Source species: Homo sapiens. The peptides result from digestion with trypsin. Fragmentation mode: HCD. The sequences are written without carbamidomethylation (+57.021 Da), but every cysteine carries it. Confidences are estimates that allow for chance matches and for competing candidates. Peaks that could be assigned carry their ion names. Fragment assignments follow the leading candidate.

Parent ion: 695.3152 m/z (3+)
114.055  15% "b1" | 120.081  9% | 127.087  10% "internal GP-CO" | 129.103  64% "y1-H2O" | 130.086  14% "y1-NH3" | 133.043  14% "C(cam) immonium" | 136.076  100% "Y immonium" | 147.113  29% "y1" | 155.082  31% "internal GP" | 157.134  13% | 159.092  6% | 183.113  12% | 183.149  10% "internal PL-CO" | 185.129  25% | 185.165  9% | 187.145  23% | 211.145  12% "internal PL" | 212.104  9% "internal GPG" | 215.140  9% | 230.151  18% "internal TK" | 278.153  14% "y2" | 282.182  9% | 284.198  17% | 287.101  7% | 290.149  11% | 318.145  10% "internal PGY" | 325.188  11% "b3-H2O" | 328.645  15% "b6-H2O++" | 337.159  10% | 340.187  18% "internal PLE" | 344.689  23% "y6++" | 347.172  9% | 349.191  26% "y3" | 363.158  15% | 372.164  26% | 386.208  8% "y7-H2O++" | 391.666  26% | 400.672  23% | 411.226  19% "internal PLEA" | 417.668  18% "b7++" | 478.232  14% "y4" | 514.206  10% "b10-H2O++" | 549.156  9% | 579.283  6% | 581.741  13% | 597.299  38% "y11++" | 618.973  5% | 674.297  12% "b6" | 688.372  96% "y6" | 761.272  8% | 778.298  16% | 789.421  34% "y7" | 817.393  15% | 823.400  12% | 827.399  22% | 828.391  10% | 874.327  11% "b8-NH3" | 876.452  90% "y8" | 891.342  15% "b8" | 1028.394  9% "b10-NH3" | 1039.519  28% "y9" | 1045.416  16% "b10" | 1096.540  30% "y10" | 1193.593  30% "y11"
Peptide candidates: {"(ac)-ATKCGNCGPGYSTPLEAMK": "99%"}
Modifications: acetylation on the N-terminus; Molecular formula: C86H138N24O30S3; Monoisotopic mass: 2082.9173 Da; Error: +3.1 ppm; Cleavages seen: 13 of 18; Organism: Homo sapiens; Precursor neutral mass: 2082.924 Da; Stretches of unproven order: T2-N6, P14-L15